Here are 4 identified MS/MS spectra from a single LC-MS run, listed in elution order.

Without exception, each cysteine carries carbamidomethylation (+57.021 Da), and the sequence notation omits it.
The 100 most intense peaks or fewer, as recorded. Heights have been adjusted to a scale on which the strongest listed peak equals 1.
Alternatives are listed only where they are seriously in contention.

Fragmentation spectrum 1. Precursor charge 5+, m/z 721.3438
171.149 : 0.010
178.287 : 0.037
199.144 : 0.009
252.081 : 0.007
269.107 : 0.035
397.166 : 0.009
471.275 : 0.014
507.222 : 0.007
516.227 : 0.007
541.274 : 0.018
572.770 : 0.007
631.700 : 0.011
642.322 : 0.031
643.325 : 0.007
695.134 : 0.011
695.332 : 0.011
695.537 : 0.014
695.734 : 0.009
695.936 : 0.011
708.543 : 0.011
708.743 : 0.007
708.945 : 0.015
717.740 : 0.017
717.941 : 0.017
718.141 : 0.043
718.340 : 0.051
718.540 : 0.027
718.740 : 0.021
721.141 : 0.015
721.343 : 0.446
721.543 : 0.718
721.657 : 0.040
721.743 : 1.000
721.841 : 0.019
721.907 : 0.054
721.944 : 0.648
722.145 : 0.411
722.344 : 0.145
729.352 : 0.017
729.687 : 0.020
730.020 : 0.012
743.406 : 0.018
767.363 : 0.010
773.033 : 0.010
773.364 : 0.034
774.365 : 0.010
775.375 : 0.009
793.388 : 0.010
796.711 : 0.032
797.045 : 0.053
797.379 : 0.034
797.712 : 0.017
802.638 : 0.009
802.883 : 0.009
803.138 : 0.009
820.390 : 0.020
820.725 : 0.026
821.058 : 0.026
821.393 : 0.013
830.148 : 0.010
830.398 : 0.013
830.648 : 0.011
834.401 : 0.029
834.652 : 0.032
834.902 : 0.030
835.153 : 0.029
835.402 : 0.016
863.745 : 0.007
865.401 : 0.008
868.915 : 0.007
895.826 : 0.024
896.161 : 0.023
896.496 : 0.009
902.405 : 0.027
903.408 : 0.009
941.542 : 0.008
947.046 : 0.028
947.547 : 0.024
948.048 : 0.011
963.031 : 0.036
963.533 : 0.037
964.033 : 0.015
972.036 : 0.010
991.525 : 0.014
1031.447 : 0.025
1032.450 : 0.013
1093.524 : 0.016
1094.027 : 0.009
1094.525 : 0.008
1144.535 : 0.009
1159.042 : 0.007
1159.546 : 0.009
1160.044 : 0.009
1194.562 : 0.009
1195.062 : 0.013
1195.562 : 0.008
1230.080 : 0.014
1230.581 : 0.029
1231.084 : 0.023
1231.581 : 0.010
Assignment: MHQFDKVEM[Oxidation]VQIVRPEDSMAALEEMTGHAEK
Est. probability: 85%
Close rivals: MHQFDKVEMVQIVRPEDSM[Oxidation]AALEEMTGHAEK, 5%
The peaks do not settle the modification site.
Cleavages seen: 12 of 30
Annotation (top candidate): 541.27 -> y5 | 642.32 -> y6 | 773.36 -> y7 | 902.41 -> y8 | 1031.45 -> y9 | 516.23 -> y9++ | 1144.54 -> y10 | 572.77 -> y10++ | 695.13 -> y30^5 | 269.11 -> b2 | 397.17 -> b3 | 1093.52 -> b18++ | 729.35 -> b18+++ | 1159.04 -> b19++ | 773.03 -> b19+++ | 1194.56 -> b20++ | 796.71 -> b20+++ | 1230.08 -> b21++ | 820.39 -> b21+++ | 507.22 -> y9-H2O++ | 708.54 -> prec-CH4SO^5 | 717.74 -> prec-H2O^5 | 717.94 -> prec-NH3^5 | 721.34 -> prec^5 | 643.33 -> y6 isotope | 695.33 -> y30^5 isotope | 695.54 -> y30^5 2nd isotope | 695.73 -> y30^5 3rd isotope | 708.74 -> prec-CH4SO^5 isotope | 708.95 -> prec-CH4SO^5 2nd isotope | 718.14 -> prec-NH3^5 isotope | 718.34 -> prec-NH3^5 2nd isotope | 718.54 -> prec-NH3^5 3rd isotope | 721.54 -> prec^5 isotope | 721.74 -> prec^5 2nd isotope | 721.94 -> prec^5 3rd isotope | 729.69 -> b18+++ isotope | 730.02 -> b18+++ 2nd isotope | 774.37 -> y7 isotope | 775.38 -> y7 2nd isotope | 797.05 -> b20+++ isotope | 797.38 -> b20+++ 2nd isotope | 797.71 -> b20+++ 3rd isotope | 820.73 -> b21+++ isotope | 821.06 -> b21+++ 2nd isotope | 821.39 -> b21+++ 3rd isotope | 903.41 -> y8 isotope | 1032.45 -> y9 isotope | 1094.03 -> b18++ isotope | 1094.53 -> b18++ 2nd isotope | 1159.55 -> b19++ isotope | 1160.04 -> b19++ 2nd isotope | 1195.06 -> b20++ isotope | 1195.56 -> b20++ 2nd isotope | 1230.58 -> b21++ isotope | 1231.08 -> b21++ 2nd isotope | 1231.58 -> b21++ 3rd isotope

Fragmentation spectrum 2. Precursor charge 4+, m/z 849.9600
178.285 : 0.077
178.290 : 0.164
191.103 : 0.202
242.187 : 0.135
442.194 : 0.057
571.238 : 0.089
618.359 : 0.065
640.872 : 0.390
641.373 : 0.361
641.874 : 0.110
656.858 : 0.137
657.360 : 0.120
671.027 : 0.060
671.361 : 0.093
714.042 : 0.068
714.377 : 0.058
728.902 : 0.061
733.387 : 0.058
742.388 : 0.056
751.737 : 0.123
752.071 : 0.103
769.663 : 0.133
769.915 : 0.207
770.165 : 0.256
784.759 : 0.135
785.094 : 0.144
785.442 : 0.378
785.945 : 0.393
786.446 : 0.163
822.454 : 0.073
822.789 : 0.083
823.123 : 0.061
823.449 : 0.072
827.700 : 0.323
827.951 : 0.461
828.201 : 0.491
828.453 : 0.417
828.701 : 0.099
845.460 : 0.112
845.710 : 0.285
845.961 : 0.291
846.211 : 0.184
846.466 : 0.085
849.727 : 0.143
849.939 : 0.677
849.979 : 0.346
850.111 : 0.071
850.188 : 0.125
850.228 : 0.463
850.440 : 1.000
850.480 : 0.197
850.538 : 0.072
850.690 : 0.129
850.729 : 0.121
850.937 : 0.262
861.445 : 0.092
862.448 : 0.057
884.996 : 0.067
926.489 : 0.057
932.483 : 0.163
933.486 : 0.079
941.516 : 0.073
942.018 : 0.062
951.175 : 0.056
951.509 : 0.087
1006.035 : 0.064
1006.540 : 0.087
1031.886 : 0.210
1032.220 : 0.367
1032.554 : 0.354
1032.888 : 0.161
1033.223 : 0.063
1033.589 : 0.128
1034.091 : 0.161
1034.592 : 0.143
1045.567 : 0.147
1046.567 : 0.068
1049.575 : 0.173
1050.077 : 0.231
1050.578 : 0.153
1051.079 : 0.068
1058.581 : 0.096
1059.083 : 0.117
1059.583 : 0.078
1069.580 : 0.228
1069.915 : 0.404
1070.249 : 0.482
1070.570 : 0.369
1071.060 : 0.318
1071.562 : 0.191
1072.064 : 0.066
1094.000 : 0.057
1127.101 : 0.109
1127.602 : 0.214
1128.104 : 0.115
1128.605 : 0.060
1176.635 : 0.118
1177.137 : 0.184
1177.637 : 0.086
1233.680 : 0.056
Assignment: SGFINKEGTRPAVVIPTNEELVIAQDASRLTA
Est. probability: 90%
Close rivals: none
Cleavages seen: 14 of 31
Annotation: 191.10 -> y2 | 618.36 -> y6 | 733.39 -> y7 | 861.45 -> y8 | 932.48 -> y9 | 1045.57 -> y10 | 828.20 -> y31++++ | 728.90 -> b14++ | 785.44 -> b15++ | 941.52 -> b18++ | 1006.04 -> b19++ | 671.03 -> b19+++ | 714.04 -> b20+++ | 1127.10 -> b21++ | 751.74 -> b21+++ | 1176.64 -> b22++ | 784.76 -> b22+++ | 822.45 -> b23+++ | 1031.89 -> b29+++ | 1069.58 -> b30+++ | 1127.60 -> y11-NH3 | 845.46 -> prec-H2O++++ | 845.71 -> prec-NH3++++ | 442.19 -> internal PTNE | 571.24 -> internal PTNEE | 671.36 -> b19+++ isotope | 714.38 -> b20+++ isotope | 752.07 -> b21+++ isotope | 785.09 -> b22+++ isotope | 785.95 -> b15++ isotope | 786.45 -> b15++ 2nd isotope | 822.79 -> b23+++ isotope | 823.12 -> b23+++ 2nd isotope | 828.45 -> y31++++ isotope | 828.70 -> y31++++ 2nd isotope | 845.96 -> prec-NH3++++ isotope | 846.21 -> prec-NH3++++ 2nd isotope | 846.47 -> prec-NH3++++ 3rd isotope | 862.45 -> y8 isotope | 933.49 -> y9 isotope | 942.02 -> b18++ isotope | 1006.54 -> b19++ isotope | 1032.22 -> b29+++ isotope | 1032.55 -> b29+++ 2nd isotope | 1032.89 -> b29+++ 3rd isotope | 1046.57 -> y10 isotope | 1069.92 -> b30+++ isotope | 1070.25 -> b30+++ 2nd isotope | 1128.61 -> y11-NH3 isotope | 1177.14 -> b22++ isotope | 1177.64 -> b22++ 2nd isotope

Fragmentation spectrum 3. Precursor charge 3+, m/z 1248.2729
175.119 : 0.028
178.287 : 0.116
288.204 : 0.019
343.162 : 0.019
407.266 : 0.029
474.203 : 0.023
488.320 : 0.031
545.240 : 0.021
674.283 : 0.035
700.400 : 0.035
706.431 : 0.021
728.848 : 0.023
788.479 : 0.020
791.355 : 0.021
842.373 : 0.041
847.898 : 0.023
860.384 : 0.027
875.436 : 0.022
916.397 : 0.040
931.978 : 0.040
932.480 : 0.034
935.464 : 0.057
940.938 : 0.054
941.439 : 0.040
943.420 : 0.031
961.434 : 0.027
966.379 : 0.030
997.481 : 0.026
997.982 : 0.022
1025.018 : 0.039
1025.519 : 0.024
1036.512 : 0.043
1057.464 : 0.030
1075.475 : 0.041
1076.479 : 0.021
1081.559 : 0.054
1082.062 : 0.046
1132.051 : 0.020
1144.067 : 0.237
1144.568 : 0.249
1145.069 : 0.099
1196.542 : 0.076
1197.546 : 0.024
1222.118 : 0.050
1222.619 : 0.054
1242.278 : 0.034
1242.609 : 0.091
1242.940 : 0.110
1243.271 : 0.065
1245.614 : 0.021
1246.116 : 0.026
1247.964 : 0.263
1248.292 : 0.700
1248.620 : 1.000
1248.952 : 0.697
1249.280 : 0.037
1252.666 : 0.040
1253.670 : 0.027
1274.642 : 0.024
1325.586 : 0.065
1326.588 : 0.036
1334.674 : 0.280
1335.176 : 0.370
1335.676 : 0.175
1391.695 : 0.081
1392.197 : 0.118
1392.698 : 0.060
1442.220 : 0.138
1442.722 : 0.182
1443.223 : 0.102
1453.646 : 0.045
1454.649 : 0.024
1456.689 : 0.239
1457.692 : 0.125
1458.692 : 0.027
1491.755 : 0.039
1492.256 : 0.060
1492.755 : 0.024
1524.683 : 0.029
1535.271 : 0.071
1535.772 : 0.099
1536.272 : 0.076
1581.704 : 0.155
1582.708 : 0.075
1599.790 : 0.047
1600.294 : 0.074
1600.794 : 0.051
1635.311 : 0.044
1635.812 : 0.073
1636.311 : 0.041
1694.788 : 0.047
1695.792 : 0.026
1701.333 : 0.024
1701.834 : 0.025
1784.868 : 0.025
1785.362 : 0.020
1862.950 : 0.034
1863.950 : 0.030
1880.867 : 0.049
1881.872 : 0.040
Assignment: AAAEMAESVTNPQRPPVIWIGAQECTGCTESLLR
Est. probability: 99%
Close rivals: none
Cleavages seen: 23 of 33
Annotation: 175.12 -> y1 | 288.20 -> y2 | 488.32 -> y4 | 935.46 -> y8 | 1036.51 -> y9 | 1196.54 -> y10 | 1325.59 -> y11 | 1453.65 -> y12 | 1524.68 -> y13 | 1581.70 -> y14 | 791.36 -> y14++ | 1694.79 -> y15 | 847.90 -> y15++ | 1880.87 -> y16 | 940.94 -> y16++ | 997.48 -> y17++ | 1144.07 -> y20++ | 1222.12 -> y21++ | 1334.67 -> y23++ | 1391.70 -> y24++ | 1442.22 -> y25++ | 1491.76 -> y26++ | 1535.27 -> y27++ | 1599.79 -> y28++ | 1635.31 -> y29++ | 343.16 -> b4 | 474.20 -> b5 | 545.24 -> b6 | 674.28 -> b7 | 860.38 -> b9 | 961.43 -> b10 | 1075.48 -> b11 | 1456.69 -> b14 | 728.85 -> b14++ | 875.44 -> b17++ | 1862.95 -> b18 | 931.98 -> b18++ | 1025.02 -> b19++ | 1081.56 -> b20++ | 700.40 -> y6-H2O | 842.37 -> b9-H2O | 943.42 -> b10-H2O | 1057.46 -> b11-H2O | 1242.28 -> prec-H2O+++ | 1242.61 -> prec-NH3+++ | 407.27 -> internal PPVI | 706.43 -> internal PPVIWI | 932.48 -> b18++ isotope | 941.44 -> y16++ isotope | 997.98 -> y17++ isotope | 1025.52 -> b19++ isotope | 1076.48 -> b11 isotope | 1082.06 -> b20++ isotope | 1144.57 -> y20++ isotope | 1145.07 -> y20++ 2nd isotope | 1197.55 -> y10 isotope | 1222.62 -> y21++ isotope | 1242.94 -> prec-NH3+++ isotope | 1243.27 -> prec-NH3+++ 2nd isotope | 1326.59 -> y11 isotope | 1335.18 -> y23++ isotope | 1335.68 -> y23++ 2nd isotope | 1392.20 -> y24++ isotope | 1392.70 -> y24++ 2nd isotope | 1442.72 -> y25++ isotope | 1443.22 -> y25++ 2nd isotope | 1454.65 -> y12 isotope | 1457.69 -> b14 isotope | 1458.69 -> b14 2nd isotope | 1492.26 -> y26++ isotope | 1492.76 -> y26++ 2nd isotope | 1535.77 -> y27++ isotope | 1536.27 -> y27++ 2nd isotope | 1582.71 -> y14 isotope | 1600.29 -> y28++ isotope | 1600.79 -> y28++ 2nd isotope | 1635.81 -> y29++ isotope | 1636.31 -> y29++ 2nd isotope | 1695.79 -> y15 isotope | 1863.95 -> b18 isotope | 1881.87 -> y16 isotope

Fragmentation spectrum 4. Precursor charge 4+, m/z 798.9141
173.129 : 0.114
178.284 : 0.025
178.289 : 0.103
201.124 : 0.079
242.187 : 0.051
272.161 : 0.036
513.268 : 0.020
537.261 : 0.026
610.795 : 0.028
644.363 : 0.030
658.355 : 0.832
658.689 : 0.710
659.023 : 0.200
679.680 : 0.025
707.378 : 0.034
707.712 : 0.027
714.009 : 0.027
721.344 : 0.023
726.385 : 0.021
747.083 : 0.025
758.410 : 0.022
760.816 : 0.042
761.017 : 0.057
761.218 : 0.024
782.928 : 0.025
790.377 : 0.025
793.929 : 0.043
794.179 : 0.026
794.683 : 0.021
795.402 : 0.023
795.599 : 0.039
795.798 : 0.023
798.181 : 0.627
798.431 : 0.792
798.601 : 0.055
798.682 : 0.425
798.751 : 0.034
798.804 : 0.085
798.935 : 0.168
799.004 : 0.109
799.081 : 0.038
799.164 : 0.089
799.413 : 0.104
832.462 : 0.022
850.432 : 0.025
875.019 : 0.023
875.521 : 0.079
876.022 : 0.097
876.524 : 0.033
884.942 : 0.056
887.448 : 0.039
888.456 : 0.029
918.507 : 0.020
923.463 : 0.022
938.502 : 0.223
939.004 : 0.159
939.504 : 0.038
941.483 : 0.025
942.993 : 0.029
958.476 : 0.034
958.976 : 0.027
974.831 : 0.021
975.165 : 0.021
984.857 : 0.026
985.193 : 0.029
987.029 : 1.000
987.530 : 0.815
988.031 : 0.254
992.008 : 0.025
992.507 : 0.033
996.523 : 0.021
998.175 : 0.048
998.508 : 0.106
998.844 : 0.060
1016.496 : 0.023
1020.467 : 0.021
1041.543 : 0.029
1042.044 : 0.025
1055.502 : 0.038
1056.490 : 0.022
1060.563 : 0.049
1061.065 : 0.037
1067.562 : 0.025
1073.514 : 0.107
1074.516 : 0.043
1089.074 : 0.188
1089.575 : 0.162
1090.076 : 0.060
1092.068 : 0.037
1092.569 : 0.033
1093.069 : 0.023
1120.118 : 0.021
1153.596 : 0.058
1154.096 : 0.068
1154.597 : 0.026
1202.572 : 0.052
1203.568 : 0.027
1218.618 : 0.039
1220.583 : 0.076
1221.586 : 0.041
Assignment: SIASTALNEEGFPPDVIEAALAHVDKNEVR
Est. probability: 99%
Close rivals: none
Cleavages seen: 14 of 29
Annotation: 996.52 -> y8 | 1067.56 -> y9 | 726.39 -> y13++ | 782.93 -> y14++ | 832.46 -> y15++ | 938.50 -> y17++ | 987.03 -> y18++ | 658.36 -> y18+++ | 1060.56 -> y19++ | 707.38 -> y19+++ | 1089.07 -> y20++ | 1153.60 -> y21++ | 850.43 -> y23+++ | 998.18 -> y28+++ | 201.12 -> b2 | 272.16 -> b3 | 644.36 -> b7 | 758.41 -> b8 | 887.45 -> b9 | 1016.50 -> b10 | 1073.51 -> b11 | 1220.58 -> b12 | 513.27 -> b6-H2O | 1055.50 -> b11-H2O | 1056.49 -> b11-NH3 | 1202.57 -> b12-H2O | 173.13 -> a2 | 658.69 -> y18+++ isotope | 659.02 -> y18+++ 2nd isotope | 707.71 -> y19+++ isotope | 888.46 -> b9 isotope | 939.00 -> y17++ isotope | 939.50 -> y17++ 2nd isotope | 987.53 -> y18++ isotope | 988.03 -> y18++ 2nd isotope | 998.51 -> y28+++ isotope | 998.84 -> y28+++ 2nd isotope | 1061.07 -> y19++ isotope | 1074.52 -> b11 isotope | 1089.58 -> y20++ isotope | 1090.08 -> y20++ 2nd isotope | 1154.10 -> y21++ isotope | 1154.60 -> y21++ 2nd isotope | 1203.57 -> b12-H2O isotope | 1221.59 -> b12 isotope

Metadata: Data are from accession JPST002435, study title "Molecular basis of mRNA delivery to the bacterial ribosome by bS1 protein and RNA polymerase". Sample: Escherichia coli. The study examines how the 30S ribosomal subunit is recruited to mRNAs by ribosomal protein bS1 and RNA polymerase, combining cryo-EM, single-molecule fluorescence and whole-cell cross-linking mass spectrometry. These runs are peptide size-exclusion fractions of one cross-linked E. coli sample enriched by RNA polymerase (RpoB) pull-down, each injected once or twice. Recorded for this sample: fraction: peptide SEC fraction 6. For digestion, trypsin was used. Setup: Orbitrap Fusion Lumos, HCD.